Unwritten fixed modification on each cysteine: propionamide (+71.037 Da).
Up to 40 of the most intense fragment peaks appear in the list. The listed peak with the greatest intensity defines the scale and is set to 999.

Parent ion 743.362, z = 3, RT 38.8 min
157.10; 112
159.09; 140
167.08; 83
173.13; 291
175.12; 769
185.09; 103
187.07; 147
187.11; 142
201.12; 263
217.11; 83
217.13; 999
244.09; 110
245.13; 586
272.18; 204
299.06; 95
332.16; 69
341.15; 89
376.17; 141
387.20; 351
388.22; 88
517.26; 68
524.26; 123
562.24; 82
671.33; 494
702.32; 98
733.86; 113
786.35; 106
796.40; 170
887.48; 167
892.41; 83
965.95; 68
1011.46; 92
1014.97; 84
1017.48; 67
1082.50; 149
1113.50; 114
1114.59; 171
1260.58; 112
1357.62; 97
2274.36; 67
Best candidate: LSPFMADIRDAPQDFHPDR (almost certain, 99%)
Modified residues: none; Formula: C98H146N28O30S; Share of listed intensity explained: 44%; Bond coverage: 11 of 18; Precursor neutral mass: 2227.064 Da; Order not fixed by the main ion series: L1-S2, M5-D7, I8-D10, P12-Q13, P17-D18
Fragment annotation:
157.10; 112 = unassigned
159.09; 140 = unassigned
167.08; 83 = unassigned
173.13; 291 = a2
175.12; 769 = y1
185.09; 103 = unassigned
187.07; 147 = unassigned
187.11; 142 = unassigned
201.12; 263 = b2
217.11; 83 = unassigned
217.13; 999 = unassigned
244.09; 110 = unassigned
245.13; 586 = unassigned
272.18; 204 = unassigned
299.06; 95 = unassigned
332.16; 69 = int. SPF
341.15; 89 = int. PQD
376.17; 141 = int. PFM
387.20; 351 = y3
388.22; 88 = unassigned
517.26; 68 = unassigned
524.26; 123 = y4
562.24; 82 = int. PFMAD
671.33; 494 = y5
702.32; 98 = unassigned
733.86; 113 = y12++
786.35; 106 = y6
796.40; 170 = unassigned
887.48; 167 = unassigned
892.41; 83 = y15++
965.95; 68 = y16++
1011.46; 92 = y8
1014.97; 84 = unassigned
1017.48; 67 = unassigned
1082.50; 149 = y9
1113.50; 114 = unassigned
1114.59; 171 = unassigned
1260.58; 112 = unassigned
1357.62; 97 = unassigned
2274.36; 67 = unassigned

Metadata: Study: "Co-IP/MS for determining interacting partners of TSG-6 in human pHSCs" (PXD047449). The specimen is from Homo sapiens. The protein sample was treated with trypsin for digestion. Mass spectrometer Orbitrap Fusion, fragmentation HCD.